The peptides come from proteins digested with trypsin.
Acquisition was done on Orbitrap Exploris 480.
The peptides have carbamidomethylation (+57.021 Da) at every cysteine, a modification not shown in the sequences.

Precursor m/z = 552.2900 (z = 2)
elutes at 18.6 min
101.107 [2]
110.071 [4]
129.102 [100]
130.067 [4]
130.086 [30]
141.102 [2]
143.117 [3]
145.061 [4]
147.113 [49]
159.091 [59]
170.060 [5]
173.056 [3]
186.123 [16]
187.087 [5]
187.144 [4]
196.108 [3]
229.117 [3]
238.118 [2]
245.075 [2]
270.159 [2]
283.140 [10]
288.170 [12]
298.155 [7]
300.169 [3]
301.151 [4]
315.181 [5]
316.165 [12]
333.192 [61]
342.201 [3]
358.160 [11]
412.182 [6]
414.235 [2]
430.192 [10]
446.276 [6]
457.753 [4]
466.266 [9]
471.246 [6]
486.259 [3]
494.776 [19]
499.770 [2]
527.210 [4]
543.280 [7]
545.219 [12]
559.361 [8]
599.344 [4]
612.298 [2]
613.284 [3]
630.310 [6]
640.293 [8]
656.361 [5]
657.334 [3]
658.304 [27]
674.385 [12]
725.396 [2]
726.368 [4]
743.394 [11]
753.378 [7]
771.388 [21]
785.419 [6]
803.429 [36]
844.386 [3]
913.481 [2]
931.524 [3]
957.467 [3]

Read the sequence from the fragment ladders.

A precursor at m/z 552.2900 with charge 2+ means a neutral mass of 1102.565 Da.

The y series is read from the C-terminus and starts from water plus a proton (19.018):
y1 147.113: +128.095 = K
y2 333.192: +186.079 = W
y3 446.276: +113.084 = L/I
y4 559.361: +113.085 = L/I
y5 674.385: +115.024 = D
y6 803.429: +129.044 = E
y7 931.524: +128.095 = K
Subtracting the last y ion from MH+: 172.05 = maybe D + G; order not shown

b series | from N-terminus | start H+ (1.007):
b2 173.056: +172.049 = maybe D + G; order not shown
b3 301.151: +128.095 = K
b4 430.192: +129.041 = E
b5 545.219: +115.027 = D
b6 658.304: +113.085 = L/I
b7 771.388: +113.084 = L/I
b8 957.467: +186.079 = W
From the last b ion to the whole peptide (MH+, less water): 128.10 = K

That gives <gap 172.049>KEDLLWK; these steps do not settle the rest. L = Leu or Ile.

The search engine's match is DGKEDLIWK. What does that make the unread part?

Gap 172.049 -> DG (172.048)
The peptide's calculated mass is 1102.566 Da.

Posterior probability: 99%
Fragment ions:
y1: 147.113
y2: 333.192
y3: 446.276
y4: 559.361
y5: 674.385
y6: 803.429
y7: 931.524
y7++: 466.266
y8++: 494.776
b2: 173.056
b3: 301.151
b4: 430.192
b5: 545.219
b6: 658.304
b7: 771.388
b8: 957.467
y1-H2O: 129.102
y1-NH3: 130.086
y2-H2O: 315.181
y2-NH3: 316.165
y6-H2O: 785.419
y7-NH3++: 457.753
y8-NH3++: 486.259
b3-H2O: 283.140
b4-H2O: 412.182
b5-H2O: 527.210
b6-H2O: 640.293
b7-H2O: 753.378
a2: 145.061
a6: 630.310
a7: 743.394
precursor-H2O++: 543.280
int(GK): 186.123
int(DL): 229.117
int(ED): 245.075
int(IW): 300.169
int(DLI): 342.201
int(EDL): 358.160
int(EDLI): 471.246
imm K: 101.107
imm W: 159.091